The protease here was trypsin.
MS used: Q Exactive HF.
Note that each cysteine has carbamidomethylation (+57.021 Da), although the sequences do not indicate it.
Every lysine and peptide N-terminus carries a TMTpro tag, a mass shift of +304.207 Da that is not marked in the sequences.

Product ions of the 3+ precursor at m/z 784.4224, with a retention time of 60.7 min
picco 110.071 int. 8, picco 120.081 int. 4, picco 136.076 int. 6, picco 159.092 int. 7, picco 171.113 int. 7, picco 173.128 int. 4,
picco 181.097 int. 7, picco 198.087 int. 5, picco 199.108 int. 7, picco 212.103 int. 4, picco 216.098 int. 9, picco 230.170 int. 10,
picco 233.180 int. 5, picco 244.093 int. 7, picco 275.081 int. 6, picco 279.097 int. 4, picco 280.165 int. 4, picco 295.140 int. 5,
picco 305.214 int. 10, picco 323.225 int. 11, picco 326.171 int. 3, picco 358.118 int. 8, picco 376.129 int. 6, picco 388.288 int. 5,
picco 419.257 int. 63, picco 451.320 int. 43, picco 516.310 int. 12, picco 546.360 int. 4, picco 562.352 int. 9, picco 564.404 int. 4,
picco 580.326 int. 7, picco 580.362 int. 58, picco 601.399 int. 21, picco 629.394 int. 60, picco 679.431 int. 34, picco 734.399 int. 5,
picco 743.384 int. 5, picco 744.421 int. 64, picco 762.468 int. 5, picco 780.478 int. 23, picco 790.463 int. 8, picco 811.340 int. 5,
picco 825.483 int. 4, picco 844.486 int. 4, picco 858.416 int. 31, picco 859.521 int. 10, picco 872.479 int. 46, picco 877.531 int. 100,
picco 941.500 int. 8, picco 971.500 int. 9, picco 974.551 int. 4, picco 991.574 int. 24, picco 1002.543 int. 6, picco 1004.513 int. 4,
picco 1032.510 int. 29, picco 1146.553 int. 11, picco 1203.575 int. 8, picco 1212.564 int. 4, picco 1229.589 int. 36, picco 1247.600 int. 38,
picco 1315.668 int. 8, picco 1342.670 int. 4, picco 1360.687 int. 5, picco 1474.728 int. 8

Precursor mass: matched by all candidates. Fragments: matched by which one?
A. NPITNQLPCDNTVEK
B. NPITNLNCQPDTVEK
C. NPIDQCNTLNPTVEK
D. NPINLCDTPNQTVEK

C, NPIDQCNTLNPTVEK. Ion types: b and y; matched: 8 for A, 8 for B, 16 for C and 7 for D.

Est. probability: 99%
Annotated peaks: 451.320 y1, 580.362 y2, 679.431 y3, 780.478 y4, 877.531 y5, 991.574 y6, 419.257 b1, 516.310 b2, 629.394 b3, 744.421 b4, 872.479 b5, 1032.510 b6, 1146.553 b7, 1247.600 b8, 1360.687 b9, 1474.728 b10, 562.352 y2-H2O, 762.468 y4-H2O, 859.521 y5-H2O, 974.551 y6-NH3, 1229.589 b8-H2O, 1342.670 b9-H2O, 601.399 a3, 844.486 a5, 1004.513 a6, 171.113 int PT-CO, 181.097 int PT-H2O, 198.087 int NT-H2O, 199.108 int PT, 212.103 int NP, 216.098 int NT, 244.093 int DQ, 275.081 int CN, 326.171 int PID, 358.118 int CNT-H2O, 376.129 int CNT, 305.214 intact tag